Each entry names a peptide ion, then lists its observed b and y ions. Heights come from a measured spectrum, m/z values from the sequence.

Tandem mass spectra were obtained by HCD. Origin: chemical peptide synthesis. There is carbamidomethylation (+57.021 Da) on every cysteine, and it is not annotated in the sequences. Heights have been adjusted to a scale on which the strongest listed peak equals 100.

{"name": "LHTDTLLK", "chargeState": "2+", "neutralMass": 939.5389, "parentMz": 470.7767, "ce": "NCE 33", "MZ": [147.113, 251.150, 260.197, 341.182, 352.198, 373.281, 414.235, 467.225, 474.329, 568.273, 589.356, 681.357, 690.403, 794.441, 827.462], "intensity": [100, 100, 49, 4, 7, 8, 83, 6, 18, 37, 13, 33, 88, 4, 10], "label": ["y1+", "b2+", "y2+", "b6++", "b3+", "y3+", "y7++", "b4+", "y4+", "b5+", "y5+", "b6+", "y6+", "b7+", "y7+"]}

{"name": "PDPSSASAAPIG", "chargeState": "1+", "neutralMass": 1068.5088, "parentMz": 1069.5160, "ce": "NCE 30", "MZ": [213.087, 286.176, 310.140, 357.213, 397.172, 484.204, 555.241, 642.273, 713.310, 784.347, 857.436, 881.400, 994.484], "intensity": [24, 36, 6, 12, 30, 12, 33, 30, 50, 100, 13, 12, 9], "label": ["b2+", "y3+", "b3+", "y4+", "b4+", "b5+", "b6+", "b7+", "b8+", "b9+", "y10+", "b10+", "b11+"]}

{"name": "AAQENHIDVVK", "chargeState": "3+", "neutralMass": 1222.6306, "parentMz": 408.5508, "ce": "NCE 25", "MZ": [143.081, 147.113, 246.181, 271.140, 345.250, 355.713, 412.735, 460.277, 477.256, 541.285, 573.361, 576.804, 710.420, 824.462, 953.505], "intensity": [59, 41, 15, 4, 17, 9, 17, 17, 33, 61, 13, 100, 7, 9, 7], "label": ["b2+", "y1+", "y2+", "b3+", "y3+", "y6++", "y7++", "y4+", "y8++", "y9++", "y5+", "y10++", "y6+", "y7+", "y8+"]}

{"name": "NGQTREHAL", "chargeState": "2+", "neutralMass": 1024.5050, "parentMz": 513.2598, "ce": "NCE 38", "MZ": [132.102, 172.072, 203.139, 300.130, 340.198, 412.194, 447.712, 456.238, 557.279, 625.342, 686.322, 726.389, 823.381, 854.448, 911.469], "intensity": [75, 29, 54, 14, 16, 61, 20, 11, 27, 23, 100, 86, 45, 25, 39], "label": ["y1+", "b2+", "y2+", "b3+", "y3+", "b7++", "b8++", "y8++", "b5+", "y5+", "b6+", "y6+", "b7+", "y7+", "y8+"]}

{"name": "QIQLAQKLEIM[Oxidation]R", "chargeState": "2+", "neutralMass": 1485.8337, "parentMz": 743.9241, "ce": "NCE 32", "MZ": [175.119, 242.150, 322.154, 370.208, 435.238, 483.293, 502.781, 554.330, 559.324, 564.281, 583.351, 623.353, 677.365, 679.895, 805.460, 933.519, 1004.556, 1052.610, 1117.640, 1245.698], "intensity": [27, 63, 7, 63, 20, 17, 7, 7, 7, 33, 7, 33, 50, 20, 43, 53, 100, 7, 40, 53], "label": ["y1+", "b2+", "y2+", "b3+", "y3+", "b4+", "y8++", "b5+", "y9++", "y4+", "b10++", "y10++", "y5+", "y11++", "y6+", "y7+", "y8+", "b9+", "y9+", "y10+"]}

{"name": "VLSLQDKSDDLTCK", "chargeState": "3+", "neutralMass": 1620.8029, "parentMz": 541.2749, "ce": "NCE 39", "MZ": [147.113, 213.160, 307.143, 408.191, 521.275, 636.302, 661.816, 705.332, 751.329, 838.361, 966.456, 1081.483, 1209.542], "intensity": [28, 37, 100, 49, 31, 24, 5, 19, 21, 52, 28, 33, 10], "label": ["y1+", "b2+", "y2+", "y3+", "y4+", "y5+", "y11++", "y12++", "y6+", "y7+", "y8+", "y9+", "y10+"]}

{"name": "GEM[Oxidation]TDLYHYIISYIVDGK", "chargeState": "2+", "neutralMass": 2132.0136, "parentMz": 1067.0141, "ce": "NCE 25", "MZ": [147.113, 204.134, 319.161, 334.107, 418.230, 531.314, 550.181, 654.353, 663.265, 676.813, 694.377, 781.409, 792.427, 801.861, 826.329, 849.940, 858.403, 894.493, 900.464, 963.388, 965.451, 973.982, 1007.577, 1038.503, 1126.451, 1170.641, 1239.535, 1307.699, 1352.619, 1439.651, 1470.763, 1583.847, 1602.714, 1698.874, 1715.799, 1814.867, 1929.894], "intensity": [10, 100, 85, 14, 76, 36, 25, 5, 30, 5, 19, 71, 15, 7, 29, 11, 12, 44, 17, 48, 7, 34, 44, 5, 33, 56, 37, 86, 58, 12, 42, 18, 12, 8, 32, 19, 36], "label": ["y1+", "y2+", "y3+", "b3+", "y4+", "y5+", "b5+", "y11++", "b6+", "b11++", "y6+", "y7+", "y13++", "b13++", "b7+", "y14++", "b14++", "y8+", "y15++", "b8+", "b16++", "y16++", "y9+", "y17++", "b9+", "y10+", "b10+", "y11+", "b11+", "b12+", "y12+", "y13+", "b13+", "y14+", "b14+", "b15+", "b16+"]}

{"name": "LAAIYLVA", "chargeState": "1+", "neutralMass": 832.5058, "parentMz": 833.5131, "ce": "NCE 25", "MZ": [185.128, 189.123, 256.166, 369.250, 465.271, 532.313, 578.355, 645.397, 744.465], "intensity": [2, 4, 9, 20, 14, 67, 3, 97, 100], "label": ["b2+", "y2+", "b3+", "b4+", "y4+", "b5+", "y5+", "b6+", "b7+"]}